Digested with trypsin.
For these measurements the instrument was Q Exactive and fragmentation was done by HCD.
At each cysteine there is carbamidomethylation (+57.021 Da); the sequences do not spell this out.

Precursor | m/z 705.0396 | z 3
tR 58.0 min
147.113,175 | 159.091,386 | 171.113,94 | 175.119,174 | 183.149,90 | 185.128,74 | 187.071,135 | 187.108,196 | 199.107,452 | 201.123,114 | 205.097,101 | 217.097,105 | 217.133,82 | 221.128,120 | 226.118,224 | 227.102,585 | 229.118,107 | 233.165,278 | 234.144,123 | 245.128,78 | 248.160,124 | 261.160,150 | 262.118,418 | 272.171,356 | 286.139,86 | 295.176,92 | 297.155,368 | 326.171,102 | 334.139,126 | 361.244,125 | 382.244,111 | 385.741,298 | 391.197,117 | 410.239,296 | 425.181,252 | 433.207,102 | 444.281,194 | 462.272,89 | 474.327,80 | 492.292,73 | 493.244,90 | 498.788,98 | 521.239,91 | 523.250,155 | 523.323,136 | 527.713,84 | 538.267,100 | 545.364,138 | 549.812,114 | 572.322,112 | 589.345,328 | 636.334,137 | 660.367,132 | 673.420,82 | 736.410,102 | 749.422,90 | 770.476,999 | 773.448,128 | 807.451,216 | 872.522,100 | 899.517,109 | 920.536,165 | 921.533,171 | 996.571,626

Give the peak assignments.
y_1 +K 147.113 | y_2 +T 248.160 | y_3 +L 361.244 | y_4 +I 474.327 | y_5 +A 545.364 | y_6 +Q 673.420 | y_7 +P 770.476 | y_7 2+ 385.741 | y_8 +E 899.517 | y_9 +P 996.571 | y_9 2+ 498.788 | y_10 2+ +F 572.322 | b_2 +FN 262.118 | b_3 +Y 425.181 | b_4 +L 538.267 | b_4-NH3 521.239 | int(GEV) 286.139 | int(PQA) 297.155 | int(FGE) 334.139 | int(NYL) 391.197 | int(PQAI) 410.239 | int(FGEV) 433.207 | int(PEPQA) 523.250 | int(PQAIL) 523.323 | int(PEPQAI) 636.334

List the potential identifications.
FNYLFGEVFPEPQAILTK, 0.99

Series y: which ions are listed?
y1, y2, y3, y4, y5, y6, y7, y8, y9 and y10.

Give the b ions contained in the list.
b2, b3 and b4.

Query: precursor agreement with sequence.
Against the calculated m/z of 705.0383, the error is +1.8 ppm.